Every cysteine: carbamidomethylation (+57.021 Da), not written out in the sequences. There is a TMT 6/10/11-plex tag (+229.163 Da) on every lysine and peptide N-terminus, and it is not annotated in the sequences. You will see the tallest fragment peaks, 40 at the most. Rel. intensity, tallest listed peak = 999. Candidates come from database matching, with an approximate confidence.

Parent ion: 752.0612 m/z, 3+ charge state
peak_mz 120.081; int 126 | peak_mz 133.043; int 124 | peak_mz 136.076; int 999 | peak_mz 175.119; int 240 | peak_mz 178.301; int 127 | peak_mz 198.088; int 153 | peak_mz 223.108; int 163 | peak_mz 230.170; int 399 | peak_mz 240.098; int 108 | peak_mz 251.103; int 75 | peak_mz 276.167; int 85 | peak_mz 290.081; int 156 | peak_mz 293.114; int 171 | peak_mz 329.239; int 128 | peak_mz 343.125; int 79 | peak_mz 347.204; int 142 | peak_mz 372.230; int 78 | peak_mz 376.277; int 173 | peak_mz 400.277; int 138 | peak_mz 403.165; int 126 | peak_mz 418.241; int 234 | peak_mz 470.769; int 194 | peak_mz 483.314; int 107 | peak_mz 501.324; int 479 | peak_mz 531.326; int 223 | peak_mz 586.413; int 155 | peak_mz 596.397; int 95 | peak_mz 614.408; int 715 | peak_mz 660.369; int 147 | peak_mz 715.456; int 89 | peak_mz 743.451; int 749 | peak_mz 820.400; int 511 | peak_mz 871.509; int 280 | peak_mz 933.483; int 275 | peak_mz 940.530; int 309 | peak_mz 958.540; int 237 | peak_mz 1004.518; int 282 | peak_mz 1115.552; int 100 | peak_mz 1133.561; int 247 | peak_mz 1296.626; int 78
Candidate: VATLEQSYEALCELAATR
ID confidence: confident
Modified residues: only the fixed ones
Chemical formula: C94[13C]4H161N24[15N]O33S
Intensity explained: 89%
Order not fixed by the main ion series: none
Ion assignments: 133.043 = imm(C(cam)) | 136.076 = imm(Y) | 175.119 = y1 | 223.108 = int. SY-CO | 230.170 = whole tag | 251.103 = int. SY | 276.167 = y2 | 290.081 = int. CE | 293.114 = int. YE | 329.239 = b1 | 347.204 = y3 | 400.277 = b2 | 403.165 = int. LCE | 418.241 = y4 | 483.314 = b3-H2O | 501.324 = b3 | 531.326 = y5 | 586.413 = a4 | 596.397 = b4-H2O | 614.408 = b4 | 660.369 = y6 | 715.456 = a5 | 743.451 = b5 | 820.400 = y7 | 871.509 = b6 | 933.483 = y8 | 940.530 = b7-H2O | 958.540 = b7 | 1004.518 = y9 | 1115.552 = y10-H2O | 1133.561 = y10 | 1296.626 = y11

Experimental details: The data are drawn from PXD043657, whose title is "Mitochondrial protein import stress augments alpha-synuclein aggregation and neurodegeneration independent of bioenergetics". Source organism: Mus musculus. Sample conditions: material: spinal cord, Triton X-100 insoluble fraction; extract: 0.5% Triton X-100 insoluble fraction. Peptides were produced with trypsin as the protease. Instrument = Orbitrap Fusion Lumos.